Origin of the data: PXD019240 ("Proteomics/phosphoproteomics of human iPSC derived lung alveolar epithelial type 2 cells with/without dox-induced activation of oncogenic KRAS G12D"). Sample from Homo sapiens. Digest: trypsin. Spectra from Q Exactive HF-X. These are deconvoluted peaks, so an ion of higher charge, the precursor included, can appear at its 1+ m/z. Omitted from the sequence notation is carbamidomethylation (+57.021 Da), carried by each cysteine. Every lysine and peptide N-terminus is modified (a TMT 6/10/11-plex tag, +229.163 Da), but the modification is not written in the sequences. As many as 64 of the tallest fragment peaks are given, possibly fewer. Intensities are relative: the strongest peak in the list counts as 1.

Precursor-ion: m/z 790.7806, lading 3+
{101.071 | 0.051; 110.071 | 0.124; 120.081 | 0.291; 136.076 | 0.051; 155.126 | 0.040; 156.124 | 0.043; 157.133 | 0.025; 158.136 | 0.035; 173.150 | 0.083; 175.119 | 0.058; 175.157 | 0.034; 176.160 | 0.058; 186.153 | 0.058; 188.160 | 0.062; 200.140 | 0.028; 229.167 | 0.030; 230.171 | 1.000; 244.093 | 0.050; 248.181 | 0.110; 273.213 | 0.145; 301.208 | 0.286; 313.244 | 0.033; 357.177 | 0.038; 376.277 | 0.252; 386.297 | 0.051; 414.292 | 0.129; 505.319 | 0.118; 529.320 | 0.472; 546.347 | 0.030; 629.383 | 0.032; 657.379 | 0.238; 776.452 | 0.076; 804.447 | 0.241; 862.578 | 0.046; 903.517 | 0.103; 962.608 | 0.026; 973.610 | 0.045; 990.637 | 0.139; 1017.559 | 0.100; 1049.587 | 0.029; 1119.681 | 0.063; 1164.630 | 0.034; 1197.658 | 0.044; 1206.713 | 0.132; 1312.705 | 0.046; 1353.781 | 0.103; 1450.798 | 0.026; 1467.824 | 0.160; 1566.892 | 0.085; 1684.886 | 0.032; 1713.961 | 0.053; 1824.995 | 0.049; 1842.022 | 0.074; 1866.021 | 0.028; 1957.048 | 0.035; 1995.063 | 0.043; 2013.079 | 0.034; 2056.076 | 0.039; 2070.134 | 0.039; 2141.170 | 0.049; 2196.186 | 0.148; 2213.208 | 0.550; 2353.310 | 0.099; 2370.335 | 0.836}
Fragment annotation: y1 +K 376.277, y2 +E 505.319, y3 +K 862.578, y4 +Q 990.637, y5 +E 1119.681, y6 +S 1206.713, y7 +F 1353.781, y8 +N 1467.824, y9 +V 1566.892, y10 +F 1713.961, y11 +Q 1842.022, y12 +D 1957.048, y13 +L 2070.134, b1 +A 301.208, b2 +L 414.292, b3 +D 529.320, b4 +Q 657.379, b5 +F 804.447, b6 +V 903.517, b7 +N 1017.559, b8 +F 1164.630, b12 1866.021, b13 +E 1995.063, y4-17 973.610, y8-17 1450.798, y11-17 1824.995, a1 273.213, a2 386.297, a4 629.383, a5 776.452, precursor 2370.335, internal-DQ 244.093, internal-LDQ 357.177, Q immonium 101.071, F immonium 120.081, cleaved tag 230.171
Matches: {"ALDQFVNFSEQKEK": "secure, 99%"}
Mods: only the fixed ones
Molecular formula: C99[13C]12H175N22[15N]3O31
Calculated mass: 2369.3199 Da
Precursor error: +0.0 ppm
Intensity explained: 74%
Backbone bonds with an ion: 13 of 13
From protein: Structural maintenance of chromosomes protein 3 (SMC3, Q9UQE7)
Organism: Homo sapiens
Residues the ladder does not order: none